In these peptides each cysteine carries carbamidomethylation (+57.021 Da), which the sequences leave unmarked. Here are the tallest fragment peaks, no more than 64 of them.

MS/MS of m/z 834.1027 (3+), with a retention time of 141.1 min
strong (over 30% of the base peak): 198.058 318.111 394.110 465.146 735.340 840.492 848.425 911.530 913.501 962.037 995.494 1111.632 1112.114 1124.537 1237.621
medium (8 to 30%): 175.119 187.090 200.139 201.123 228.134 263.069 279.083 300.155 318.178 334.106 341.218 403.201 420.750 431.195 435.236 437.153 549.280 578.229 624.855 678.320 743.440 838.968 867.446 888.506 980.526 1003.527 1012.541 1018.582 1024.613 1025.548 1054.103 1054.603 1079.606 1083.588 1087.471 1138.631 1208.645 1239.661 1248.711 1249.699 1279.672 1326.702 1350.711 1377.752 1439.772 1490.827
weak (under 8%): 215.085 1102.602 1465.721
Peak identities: 175.119 is y1, 743.440 is y7, 840.492 is y8, 420.750 is y8²⁺, 911.530 is y9, 1024.613 is y10, 1248.711 is y12, 624.855 is y12²⁺, 1377.752 is y13, 1490.827 is y14, 838.968 is y16²⁺, 888.506 is y17²⁺, 962.037 is y18²⁺, 1018.582 is y19²⁺, 1054.103 is y20²⁺, 279.083 is b2, 394.110 is b3, 465.146 is b4, 578.229 is b5, 1102.602 is y21-H2O²⁺, 215.085 is b2-CH4SO, 437.153 is a4, 300.155 is int DAI, 334.106 is int M[Oxidation]DA, 1054.603 is y20²⁺ iso1
Sequences that fit:
  MM[Oxidation]DAIFVSVIEHSIAPPSVIATR, likely
  M[Oxidation]MDAIFVSVIEHSIAPPSVIATR, unlikely
Localization is not certain.
Protein match: citrate synthase (unknown stereospecificity) (gltA, O66541)
Likely also present: GFIAAEVISYEDLIK (2+), giving 318.178 is b3, 867.446 is y7, 980.526 is y8, 1208.645 is y10, 1279.672 is y11, 1350.711 is y12

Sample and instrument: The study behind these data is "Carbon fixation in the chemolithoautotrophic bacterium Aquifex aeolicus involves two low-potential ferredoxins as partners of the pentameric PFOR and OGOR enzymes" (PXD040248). Sample source (organism): Aquifex aeolicus. Conditions of this sample: strain: VF5; material: cells; medium: SME mineral medium with thiosulfate under H2/CO2; time: late exponential phase; extract: total protein extract (5% SDS), S-Trap digestion. Digestion: trypsin. Fragmentation: HCD; instrument: Q Exactive.